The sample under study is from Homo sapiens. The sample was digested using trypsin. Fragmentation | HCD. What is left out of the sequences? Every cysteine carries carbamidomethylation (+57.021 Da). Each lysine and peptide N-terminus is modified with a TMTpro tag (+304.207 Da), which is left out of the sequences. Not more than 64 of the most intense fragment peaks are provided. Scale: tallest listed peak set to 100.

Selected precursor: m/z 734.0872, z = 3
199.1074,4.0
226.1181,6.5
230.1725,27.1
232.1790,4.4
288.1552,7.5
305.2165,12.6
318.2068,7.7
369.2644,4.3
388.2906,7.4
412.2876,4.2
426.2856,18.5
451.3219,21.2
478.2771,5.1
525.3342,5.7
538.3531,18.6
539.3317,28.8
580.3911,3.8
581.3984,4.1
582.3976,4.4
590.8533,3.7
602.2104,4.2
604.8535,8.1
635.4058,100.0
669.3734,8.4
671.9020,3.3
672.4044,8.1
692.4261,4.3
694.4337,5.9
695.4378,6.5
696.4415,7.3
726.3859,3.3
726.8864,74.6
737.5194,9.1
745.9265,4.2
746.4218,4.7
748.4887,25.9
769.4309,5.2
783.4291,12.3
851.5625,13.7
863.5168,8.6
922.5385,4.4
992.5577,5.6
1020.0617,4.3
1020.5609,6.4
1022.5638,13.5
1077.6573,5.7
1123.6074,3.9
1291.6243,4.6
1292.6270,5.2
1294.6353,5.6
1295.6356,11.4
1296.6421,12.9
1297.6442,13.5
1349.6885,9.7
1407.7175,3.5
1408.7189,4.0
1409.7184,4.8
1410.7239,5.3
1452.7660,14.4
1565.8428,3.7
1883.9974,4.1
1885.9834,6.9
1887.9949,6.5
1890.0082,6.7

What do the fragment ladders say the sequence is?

From precursor m/z 734.0872 and charge 3+, the neutral mass comes to 2199.240 Da.

We read the y series from the C-terminus, starting from water plus a proton (19.018):
y1 451.3219: +432.3041 = K(+304.21)
y2 538.3531: +87.0312 = S
y3 635.4058: +97.0527 = P
y4 748.4887: +113.0829 = L/I
y5 863.5168: +115.0281 = D
y6 992.5577: +129.0409 = E
y7 1123.6074: +131.0497 = M
y9 1349.6885: +226.0811 = a gap that fits E + P (order open)
Going from the last y ion to the whole peptide (MH+): 850.56 = a gap that fits K(+304.21) + N, after taking off the terminal +304.21 (order open)

b series, N-terminal residue first, counted from a proton (1.007):
b1 737.5194: +736.5121 = K(+304.21) with the terminal +304.21
b2 851.5625: +114.0431 = N
b4 1077.6573: +226.0948 = a gap that fits E + P (order open)
b ion 1452.7660: +375.1087 = an unassigned stretch
b ion 1565.8428: +113.0768 = L/I
From: last b ion; to: whole peptide (MH+ - H2O); difference: 616.39 = an unassigned stretch

That gives KN<226.0948>MEDLPSK; these steps do not settle the rest. Read L as L or I.

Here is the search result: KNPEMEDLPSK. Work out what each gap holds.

- PE: calculated 226.095, observed 226.0948
Calculated mass 2199.239 Da; observed 2199.240 Da.

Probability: 0.99
Identified fragments:
- 305.2165: intact tag
- 318.2068: y(3)++
- 369.2644: b(1)++
- 426.2856: b(2)++
- 451.3219: y(1)
- 538.3531: y(2)
- 539.3317: b(4)++
- 602.2104: internal PEMED
- 604.8535: b(5)++
- 635.4058: y(3)
- 669.3734: b(6)++
- 726.8864: b(7)++
- 737.5194: b(1)
- 748.4887: y(4)
- 783.4291: b(8)++
- 851.5625: b(2)
- 863.5168: y(5)
- 992.5577: y(6)
- 1077.6573: b(4)
- 1123.6074: y(7)
- 1349.6885: y(9)
- 1452.7660: b(7)
- 1565.8428: b(8)